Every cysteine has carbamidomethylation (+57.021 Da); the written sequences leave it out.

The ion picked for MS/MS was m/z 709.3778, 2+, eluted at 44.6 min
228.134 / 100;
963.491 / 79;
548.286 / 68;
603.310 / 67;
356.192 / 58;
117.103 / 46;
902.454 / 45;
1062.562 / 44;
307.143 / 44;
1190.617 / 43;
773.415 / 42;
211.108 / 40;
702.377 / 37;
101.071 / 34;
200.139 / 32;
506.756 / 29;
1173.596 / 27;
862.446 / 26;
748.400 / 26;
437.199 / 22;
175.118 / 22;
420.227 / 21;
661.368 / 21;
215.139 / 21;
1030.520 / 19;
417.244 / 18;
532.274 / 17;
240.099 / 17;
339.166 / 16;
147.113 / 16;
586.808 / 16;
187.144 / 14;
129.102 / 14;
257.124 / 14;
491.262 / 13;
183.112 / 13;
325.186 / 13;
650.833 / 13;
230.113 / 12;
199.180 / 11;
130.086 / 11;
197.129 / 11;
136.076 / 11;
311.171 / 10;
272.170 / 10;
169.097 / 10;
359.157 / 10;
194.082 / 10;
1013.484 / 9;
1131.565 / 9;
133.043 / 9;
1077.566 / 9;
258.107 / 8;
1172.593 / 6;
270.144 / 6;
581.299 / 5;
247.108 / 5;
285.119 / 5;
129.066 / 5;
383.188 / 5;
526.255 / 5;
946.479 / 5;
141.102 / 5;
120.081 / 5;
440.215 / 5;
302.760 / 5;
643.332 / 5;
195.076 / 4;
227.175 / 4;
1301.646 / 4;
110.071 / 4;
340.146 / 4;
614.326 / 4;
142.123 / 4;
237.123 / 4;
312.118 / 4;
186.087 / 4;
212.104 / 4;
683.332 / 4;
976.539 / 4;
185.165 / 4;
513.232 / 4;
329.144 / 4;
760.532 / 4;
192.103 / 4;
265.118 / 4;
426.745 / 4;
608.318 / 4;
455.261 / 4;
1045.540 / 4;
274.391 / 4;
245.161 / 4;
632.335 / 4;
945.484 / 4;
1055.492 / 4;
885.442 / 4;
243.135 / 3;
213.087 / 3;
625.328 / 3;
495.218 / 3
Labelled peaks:
147.113,y1 +K
307.143,y2 +C
420.227,y3 +L
491.262,y4 +A
548.286,y5 +G
661.368,y6 +I
748.400,y7 +S
862.446,y8 +N
963.491,y9 +T
1062.562,y10 +V
1190.617,y11 +Q
228.134,b2 +VQ
356.192,b3 +Q
455.261,b4 +V
129.102,y1-H2O
130.086,y1-NH3
945.484,y9-H2O
1045.540,y10-NH3
1173.596,y11-NH3
586.808,y11-H2O++
1301.646,y12-NH3
650.833,y12-H2O++
211.108,b2-NH3
339.166,b3-NH3
200.139,a2
129.066,int GA
257.124,int QQ
101.071,immonium Q
133.043,immonium C(cam)
Suggested sequence: VQQVTNSIGALCK (99%)
Modifications: only the fixed ones; Precursor mass error: +1.1 ppm; Explained intensity: 52%; Bond coverage: 11 of 12; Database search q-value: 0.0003; Cleavage: one end was not made by the enzyme

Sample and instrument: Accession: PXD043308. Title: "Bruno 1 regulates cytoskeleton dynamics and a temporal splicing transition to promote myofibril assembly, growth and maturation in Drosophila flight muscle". The sample under study is from Drosophila melanogaster. Experimental condition: material: flight muscle. Enzymatic digestion was performed using trypsin. Instrument = Q Exactive HF; fragmentation = HCD.